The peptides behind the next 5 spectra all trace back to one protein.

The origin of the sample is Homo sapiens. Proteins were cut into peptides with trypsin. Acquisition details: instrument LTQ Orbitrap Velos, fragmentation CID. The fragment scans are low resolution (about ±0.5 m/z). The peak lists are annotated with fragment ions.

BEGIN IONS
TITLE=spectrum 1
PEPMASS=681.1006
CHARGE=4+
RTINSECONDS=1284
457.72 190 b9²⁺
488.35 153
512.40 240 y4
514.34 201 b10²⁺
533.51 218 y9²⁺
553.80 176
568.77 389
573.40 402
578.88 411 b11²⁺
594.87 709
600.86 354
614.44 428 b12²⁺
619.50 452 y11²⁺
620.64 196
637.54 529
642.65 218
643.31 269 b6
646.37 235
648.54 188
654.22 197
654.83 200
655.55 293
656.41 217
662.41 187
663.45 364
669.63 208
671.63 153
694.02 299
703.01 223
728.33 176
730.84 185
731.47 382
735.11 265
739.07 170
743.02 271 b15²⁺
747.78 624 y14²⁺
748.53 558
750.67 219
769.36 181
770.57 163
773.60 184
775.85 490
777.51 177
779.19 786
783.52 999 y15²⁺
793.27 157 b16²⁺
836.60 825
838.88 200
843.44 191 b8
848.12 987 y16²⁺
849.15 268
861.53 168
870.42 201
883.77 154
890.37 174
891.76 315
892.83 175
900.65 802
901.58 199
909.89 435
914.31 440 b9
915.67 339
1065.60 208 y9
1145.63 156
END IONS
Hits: {"AQDKEAAEAIEAEGATAPLTELLHSR": "99%"}

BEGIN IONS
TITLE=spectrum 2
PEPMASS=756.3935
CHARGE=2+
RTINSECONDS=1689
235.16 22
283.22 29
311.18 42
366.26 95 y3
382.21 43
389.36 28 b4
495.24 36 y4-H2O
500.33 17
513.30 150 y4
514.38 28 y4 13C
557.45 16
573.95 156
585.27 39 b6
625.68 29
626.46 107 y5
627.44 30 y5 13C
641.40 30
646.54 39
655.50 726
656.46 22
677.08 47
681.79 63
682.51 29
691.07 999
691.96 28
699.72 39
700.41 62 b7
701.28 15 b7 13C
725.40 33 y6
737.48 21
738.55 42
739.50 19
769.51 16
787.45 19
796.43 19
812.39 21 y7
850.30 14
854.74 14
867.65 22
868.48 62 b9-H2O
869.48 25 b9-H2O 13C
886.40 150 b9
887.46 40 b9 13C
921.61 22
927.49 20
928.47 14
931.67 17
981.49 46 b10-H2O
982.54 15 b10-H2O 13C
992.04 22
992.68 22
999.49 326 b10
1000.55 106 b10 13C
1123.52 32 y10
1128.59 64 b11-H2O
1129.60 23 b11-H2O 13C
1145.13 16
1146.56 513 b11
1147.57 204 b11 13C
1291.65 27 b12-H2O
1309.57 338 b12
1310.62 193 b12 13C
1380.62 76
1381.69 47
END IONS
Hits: {"MLGSPVDSVLFYAI": "95%"}

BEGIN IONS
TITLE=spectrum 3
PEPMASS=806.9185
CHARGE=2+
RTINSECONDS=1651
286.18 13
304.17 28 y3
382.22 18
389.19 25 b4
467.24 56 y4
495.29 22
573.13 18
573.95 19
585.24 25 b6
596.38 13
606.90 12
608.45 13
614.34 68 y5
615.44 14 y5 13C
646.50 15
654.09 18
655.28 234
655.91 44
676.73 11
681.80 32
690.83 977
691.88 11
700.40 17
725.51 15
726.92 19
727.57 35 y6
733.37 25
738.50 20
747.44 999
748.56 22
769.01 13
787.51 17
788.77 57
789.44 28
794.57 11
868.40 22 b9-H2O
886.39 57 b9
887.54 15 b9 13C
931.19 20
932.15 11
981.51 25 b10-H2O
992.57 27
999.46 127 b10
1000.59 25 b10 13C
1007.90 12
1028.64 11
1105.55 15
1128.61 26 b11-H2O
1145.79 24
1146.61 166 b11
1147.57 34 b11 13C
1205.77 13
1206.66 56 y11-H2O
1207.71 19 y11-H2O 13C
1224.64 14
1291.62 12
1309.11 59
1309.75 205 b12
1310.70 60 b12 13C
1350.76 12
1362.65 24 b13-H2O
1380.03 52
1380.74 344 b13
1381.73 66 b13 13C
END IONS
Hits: {"MLGSPVDSVLFYAIT": "99%"}

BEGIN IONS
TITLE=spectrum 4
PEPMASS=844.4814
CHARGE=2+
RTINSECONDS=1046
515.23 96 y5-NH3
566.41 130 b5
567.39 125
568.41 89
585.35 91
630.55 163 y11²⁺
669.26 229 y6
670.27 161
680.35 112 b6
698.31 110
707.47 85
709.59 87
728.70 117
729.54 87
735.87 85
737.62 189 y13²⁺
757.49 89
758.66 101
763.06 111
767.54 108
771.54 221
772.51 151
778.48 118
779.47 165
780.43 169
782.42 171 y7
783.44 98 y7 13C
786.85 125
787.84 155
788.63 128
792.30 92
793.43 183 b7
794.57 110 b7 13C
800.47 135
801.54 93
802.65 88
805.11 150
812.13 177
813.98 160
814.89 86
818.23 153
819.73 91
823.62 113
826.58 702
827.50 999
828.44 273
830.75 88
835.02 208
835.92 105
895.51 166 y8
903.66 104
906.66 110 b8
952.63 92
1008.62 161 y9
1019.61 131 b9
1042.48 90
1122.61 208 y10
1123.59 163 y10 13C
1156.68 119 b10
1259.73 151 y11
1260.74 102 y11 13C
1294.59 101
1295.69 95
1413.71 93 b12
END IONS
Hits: {"ITTLHNLLLHQEGAK": "99%"}

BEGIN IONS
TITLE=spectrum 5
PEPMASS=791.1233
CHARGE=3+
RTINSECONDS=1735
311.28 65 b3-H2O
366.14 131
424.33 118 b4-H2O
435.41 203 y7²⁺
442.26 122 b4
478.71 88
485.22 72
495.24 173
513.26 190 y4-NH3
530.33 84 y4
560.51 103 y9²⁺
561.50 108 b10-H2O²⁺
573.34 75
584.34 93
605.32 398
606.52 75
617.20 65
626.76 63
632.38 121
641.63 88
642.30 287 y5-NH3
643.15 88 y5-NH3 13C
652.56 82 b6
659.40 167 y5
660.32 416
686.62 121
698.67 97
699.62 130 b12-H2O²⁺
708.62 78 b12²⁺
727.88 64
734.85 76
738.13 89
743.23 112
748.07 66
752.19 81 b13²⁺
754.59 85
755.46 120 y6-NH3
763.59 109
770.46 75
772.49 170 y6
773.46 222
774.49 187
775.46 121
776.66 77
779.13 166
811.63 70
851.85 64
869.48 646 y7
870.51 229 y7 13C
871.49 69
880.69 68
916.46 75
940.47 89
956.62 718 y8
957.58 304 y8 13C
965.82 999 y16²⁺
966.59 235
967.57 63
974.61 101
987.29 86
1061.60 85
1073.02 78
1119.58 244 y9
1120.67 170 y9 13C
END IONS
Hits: {"LNTIPLFVQLLYSPIENIQR": "99%"}

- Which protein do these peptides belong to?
  Catenin beta-1 (CTNNB1, P35222).

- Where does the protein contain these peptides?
  MLGSPVDSVLFYAI (243-256), MLGSPVDSVLFYAIT (243-257), ITTLHNLLLHQEGAK (256-270), LNTIPLFVQLLYSPIENIQR (593-612), AQDKEAAEAIEAEGATAPLTELLHSR (622-647).

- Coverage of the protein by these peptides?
  9% of the protein: 74 of 781 residues.